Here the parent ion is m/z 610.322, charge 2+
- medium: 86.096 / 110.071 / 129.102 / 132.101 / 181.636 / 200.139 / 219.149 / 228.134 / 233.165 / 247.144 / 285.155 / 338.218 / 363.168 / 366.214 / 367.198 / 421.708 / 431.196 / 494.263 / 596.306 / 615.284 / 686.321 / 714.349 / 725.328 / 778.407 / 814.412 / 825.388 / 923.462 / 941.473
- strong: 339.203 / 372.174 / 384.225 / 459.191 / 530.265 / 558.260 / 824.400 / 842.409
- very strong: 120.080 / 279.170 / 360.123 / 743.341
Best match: QVGVPDM(+15.99)VVFL, probability 99%
Mods: oxidation on M7
Matched intensity: 80%
Bonds covered: 8 of 10
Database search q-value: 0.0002
Residues whose order the peaks leave open: Q1-V2, P5-D6
Interpreted peaks:
86.096 → imm L/I
120.080 → imm F
132.101 → y1+
200.139 → a2+
219.149 → internal VF-CO
228.134 → b2+
247.144 → internal VF
279.170 → y2+
285.155 → b3+
360.123 → internal PDM(+15.99)
366.214 → b4-H2O+
367.198 → b4-NH3+
384.225 → b4+
459.191 → internal VPDM(+15.99)
558.260 → internal PDM(+15.99)VV
596.306 → b6+
725.328 → b7-H2O+
743.341 → b7+
778.407 → b8-CH4SO+
814.412 → a8+
824.400 → b8-H2O+
825.388 → b8-NH3+
842.409 → b8+
923.462 → b9-H2O+
941.473 → b9+

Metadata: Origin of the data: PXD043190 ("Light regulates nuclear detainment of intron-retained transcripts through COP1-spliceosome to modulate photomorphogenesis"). Sample organism: Arabidopsis thaliana. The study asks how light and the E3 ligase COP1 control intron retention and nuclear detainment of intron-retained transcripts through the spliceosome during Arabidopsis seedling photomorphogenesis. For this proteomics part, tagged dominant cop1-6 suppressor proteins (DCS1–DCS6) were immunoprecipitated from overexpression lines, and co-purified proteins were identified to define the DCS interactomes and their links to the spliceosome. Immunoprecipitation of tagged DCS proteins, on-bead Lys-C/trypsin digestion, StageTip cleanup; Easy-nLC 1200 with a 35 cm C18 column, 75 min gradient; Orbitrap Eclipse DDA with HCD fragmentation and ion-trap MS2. Sample conditions: genotype: DCS2 overexpression (YFP tag); treatment: immunoprecipitation bait DCS2 (YFP tag). Protease for the digest: trypsin. How were the ions fragmented? By HCD.